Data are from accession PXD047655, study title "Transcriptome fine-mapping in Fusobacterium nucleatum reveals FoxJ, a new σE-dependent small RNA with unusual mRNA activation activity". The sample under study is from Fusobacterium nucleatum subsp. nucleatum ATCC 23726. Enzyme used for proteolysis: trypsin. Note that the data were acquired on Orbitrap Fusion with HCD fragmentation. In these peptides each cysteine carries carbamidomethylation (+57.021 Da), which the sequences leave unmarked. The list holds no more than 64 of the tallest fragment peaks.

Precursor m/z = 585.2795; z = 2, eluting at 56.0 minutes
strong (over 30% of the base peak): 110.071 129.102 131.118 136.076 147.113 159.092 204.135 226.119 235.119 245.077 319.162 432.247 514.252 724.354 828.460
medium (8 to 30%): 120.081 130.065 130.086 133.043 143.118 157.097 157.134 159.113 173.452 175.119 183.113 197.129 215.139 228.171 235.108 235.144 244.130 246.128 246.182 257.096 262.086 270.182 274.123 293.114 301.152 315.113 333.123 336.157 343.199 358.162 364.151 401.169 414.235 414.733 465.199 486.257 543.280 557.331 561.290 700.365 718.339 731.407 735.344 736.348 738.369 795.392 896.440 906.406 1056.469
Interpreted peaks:
147.113,y1
204.135,y2
319.162,y3
432.247,y4
561.290,y5
724.354,y6
795.392,y7
896.440,y8
1056.469,y9
274.123,b2
129.102,y1-H2O
130.086,y1-NH3
301.152,y3-H2O
414.235,y4-H2O
543.280,y5-H2O
246.128,a2
315.113,int. CTA-H2O
333.123,int. CTA
336.157,int. TAY
358.162,int. EID
364.151,int. AYE
465.199,int. TAYE
133.043,Imm-C(cam)
136.076,Imm-Y
Peptide: ICTAYEIDGK 99%
Mods: only the fixed ones
Formula: C50H80N12O18S
Calculated mass: 1168.5434 Da
Intensity explained: 46%
Cleavages seen: 9 of 9
Taxon: Fusobacterium nucleatum
Neutral mass: 1168.544 Da
Residues whose order the peaks leave open: none
Looks chimeric with: GVSVPALDREK, 2+, precursor 585.83. Ions: b2 157.097, b3 244.130, b4 343.199, y6 731.407, y7 828.460